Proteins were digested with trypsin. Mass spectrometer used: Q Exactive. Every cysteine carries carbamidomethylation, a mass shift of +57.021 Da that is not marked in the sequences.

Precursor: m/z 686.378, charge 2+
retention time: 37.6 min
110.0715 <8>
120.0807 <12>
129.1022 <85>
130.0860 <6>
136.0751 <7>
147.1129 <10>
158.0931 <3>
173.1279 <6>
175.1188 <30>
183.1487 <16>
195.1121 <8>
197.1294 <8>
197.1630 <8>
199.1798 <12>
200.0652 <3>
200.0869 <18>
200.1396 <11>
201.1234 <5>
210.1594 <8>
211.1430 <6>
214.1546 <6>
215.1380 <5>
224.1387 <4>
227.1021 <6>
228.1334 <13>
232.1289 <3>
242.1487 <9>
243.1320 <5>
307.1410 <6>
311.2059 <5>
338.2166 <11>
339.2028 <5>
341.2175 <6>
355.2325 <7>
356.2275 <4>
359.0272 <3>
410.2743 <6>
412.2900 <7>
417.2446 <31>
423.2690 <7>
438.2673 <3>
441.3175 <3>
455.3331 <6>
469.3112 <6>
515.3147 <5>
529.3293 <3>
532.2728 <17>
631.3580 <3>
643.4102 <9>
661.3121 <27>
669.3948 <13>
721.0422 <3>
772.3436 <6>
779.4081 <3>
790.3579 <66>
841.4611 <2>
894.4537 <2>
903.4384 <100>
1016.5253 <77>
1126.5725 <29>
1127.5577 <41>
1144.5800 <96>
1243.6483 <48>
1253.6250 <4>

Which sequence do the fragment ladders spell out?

The precursor at m/z 686.378, charge 2+, has a neutral mass of 1370.741 Da.

y-ion series, C-terminus onward, starting at 19.018 (water plus a proton):
y1 175.1188: +156.1010 = R
y3 417.2446: +242.1258 = a gap that fits E + L/I, or K + N (order open)
y4 532.2728: +115.0282 = D
y5 661.3121: +129.0393 = E
y6 790.3579: +129.0458 = E
y7 903.4384: +113.0805 = L/I
y8 1016.5253: +113.0869 = L/I
y9 1144.5800: +128.0547 = Q
y10 1243.6483: +99.0683 = V
MH+ - last y ion: 128.10 = K

Here is the b series, read from the N-terminus and starting from a proton (1.007):
b(n) 356.2275: +355.2202 = an open gap
b(n) 469.3112: +113.0837 = L/I

From these steps alone: KVQLLEED[gap 242.1258]R. Each L may be isoleucine.

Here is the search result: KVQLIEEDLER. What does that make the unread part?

LE accounts for the 242.1258 gap (calc. 242.127).
The peptide's calculated mass is 1370.741 Da.

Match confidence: 0.99
Fragment assignments:
175.12: y1
417.24: y3
532.27: y4
661.31: y5
790.36: y6
903.44: y7
1016.53: y8
1144.58: y9
1243.65: y10
356.23: b3
469.31: b4
158.09: y1-NH3
772.34: y6-H2O
1126.57: y9-H2O
1127.56: y9-NH3
210.16: b2-H2O
211.14: b2-NH3
338.22: b3-H2O
339.20: b3-NH3
441.32: a4
200.14: int. VQ-CO
214.15: int. QL-CO
215.14: int. IE-CO
228.13: int. VQ
242.15: int. QL
243.13: int. IE
341.22: int. VQL
355.23: int. QLI